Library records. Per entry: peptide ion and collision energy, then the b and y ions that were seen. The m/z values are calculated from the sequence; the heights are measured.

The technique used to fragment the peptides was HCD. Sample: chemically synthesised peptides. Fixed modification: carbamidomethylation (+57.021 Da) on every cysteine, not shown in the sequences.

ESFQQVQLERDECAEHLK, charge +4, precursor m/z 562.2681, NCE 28
1. 147.113: 10 <y1>
2. 217.082: 6 <b2>
3. 260.197: 7 <y2>
4. 379.187: 2 <y6++>
5. 397.256: 7 <y3>
6. 443.708: 2 <y7++>
7. 467.226: 9 <y11+++>
8. 492.209: 7 <b4>
9. 509.912: 9 <y12+++>
10. 526.298: 5 <y4>
11. 542.935: 13 <y13+++>
12. 579.272: 15 <y9++>
13. 585.621: 9 <y14+++>
14. 597.336: 10 <y5>
15. 620.267: 14 <b5>
16. 628.307: 7 <y15+++>
17. 643.793: 45 <y10++>
18. 677.330: 6 <y16+++>
19. 680.828: 2 <b11++>
20. 700.335: 100 <y11++>
21. 719.336: 2 <b6>
22. 757.366: 12 <y6>
23. 764.365: 98 <y12++>
24. 813.899: 28 <y13++>
25. 877.928: 18 <y14++>
26. 941.957: 5 <y15++>
27. 1001.436: 2 <y8>

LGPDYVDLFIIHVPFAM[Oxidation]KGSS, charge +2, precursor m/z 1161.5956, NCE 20
1. 378.198: 13 <y4>
2. 525.234: 9 <y5>
3. 546.256: 4 <b5>
4. 596.271: 15 <y6>
5. 645.324: 16 <b6>
6. 760.351: 25 <b7>
7. 840.392: 100 <y8>
8. 863.964: 15 <b15++>
9. 873.435: 16 <b8>
10. 939.460: 17 <y9>
11. 970.503: 30 <y17++>
12. 973.000: 5 <b17++>
13. 1020.504: 26 <b9>
14. 1037.047: 31 <b18++>
15. 1065.558: 12 <b19++>
16. 1076.519: 61 <y10>
17. 1076.543: 61 <y19++>
18. 1105.054: 10 <y20++>
19. 1109.074: 33 <b20++>
20. 1133.588: 67 <b10>
21. 1189.603: 29 <y11>
22. 1246.672: 17 <b11>
23. 1302.688: 17 <y12>
24. 1383.731: 18 <b12>
25. 1449.756: 14 <y13>
26. 1482.799: 57 <b13>
27. 1562.840: 13 <y14>
28. 1677.867: 11 <y15>

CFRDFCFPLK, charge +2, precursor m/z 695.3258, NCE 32
1. 147.113: 54 <y1>
2. 260.197: 11 <y2>
3. 308.106: 7 <b2>
4. 357.250: 64 <y3>
5. 443.670: 20 <b6++>
6. 464.207: 5 <b3>
7. 504.318: 11 <y4>
8. 517.205: 6 <b7++>
9. 565.731: 7 <b8++>
10. 579.234: 9 <b4>
11. 664.349: 5 <y5>
12. 726.303: 9 <b5>
13. 886.333: 37 <b6>
14. 1033.402: 100 <b7>
15. 1243.539: 23 <b9>

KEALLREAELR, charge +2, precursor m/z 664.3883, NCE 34
1. 175.119: 50 <y1>
2. 258.145: 4 <b2>
3. 288.203: 100 <y2>
4. 329.182: 4 <b3>
5. 387.217: 1 <y6++>
6. 417.246: 2 <y3>
7. 442.266: 4 <b4>
8. 443.759: 2 <y7++>
9. 456.269: 1 <b8++>
10. 488.283: 10 <y4>
11. 500.301: 2 <y8++>
12. 520.790: 3 <b9++>
13. 535.819: 48 <y9++>
14. 555.350: 2 <b5>
15. 577.332: 2 <b10++>
16. 600.341: 4 <y10++>
17. 617.325: 9 <y5>
18. 711.451: 3 <b6>
19. 840.494: 9 <b7>
20. 911.531: 3 <b8>
21. 1040.573: 37 <b9>
22. 1153.658: 6 <b10>

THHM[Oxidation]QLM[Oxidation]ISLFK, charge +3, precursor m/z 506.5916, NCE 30
1. 147.113: 100 <y1>
2. 204.136: 9 <y3++>
3. 239.114: 46 <b2>
4. 294.181: 44 <y2>
5. 326.137: 57 <b5++>
6. 376.173: 17 <b3>
7. 377.712: 9 <y6++>
8. 382.679: 44 <b6++>
9. 407.265: 14 <y3>
10. 456.197: 50 <b7++>
11. 494.297: 56 <y4>
12. 512.739: 9 <b8++>
13. 556.255: 11 <b9++>
14. 607.381: 62 <y5>
15. 651.267: 21 <b5>
16. 754.417: 53 <y6>
17. 867.501: 13 <y7>

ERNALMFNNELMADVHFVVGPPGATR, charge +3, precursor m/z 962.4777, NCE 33
1. 175.119: 60 <y1>
2. 276.167: 9 <y2>
3. 545.759: 12 <b9++>
4. 569.312: 20 <y11++>
5. 584.315: 18 <b5>
6. 598.331: 36 <y6>
7. 610.280: 11 <b10++>
8. 655.352: 89 <y7>
9. 666.822: 12 <b11++>
10. 715.356: 32 <b6>
11. 732.342: 18 <b12++>
12. 754.421: 93 <y8>
13. 853.489: 70 <y9>
14. 862.424: 22 <b7>
15. 943.438: 35 <b16++>
16. 955.483: 16 <y18++>
17. 976.467: 21 <b8>
18. 1000.557: 100 <y10>
19. 1016.972: 19 <b17++>
20. 1090.510: 14 <b9>
21. 1137.616: 35 <y11>
22. 1219.552: 33 <b10>
23. 1332.636: 14 <b11>
24. 1351.712: 24 <y13>
25. 1378.692: 26 <y25++>
26. 1422.749: 13 <y14>
27. 1649.741: 55 <b14>
28. 1748.809: 25 <b15>

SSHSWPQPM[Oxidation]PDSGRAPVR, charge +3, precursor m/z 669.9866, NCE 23
1. 312.130: 12 <b3>
2. 371.720: 9 <y7++>
3. 399.162: 15 <b4>
4. 585.242: 25 <b5>
5. 599.803: 6 <y11++>
6. 712.359: 100 <y13++>
7. 805.399: 21 <y14++>
8. 848.915: 27 <y15++>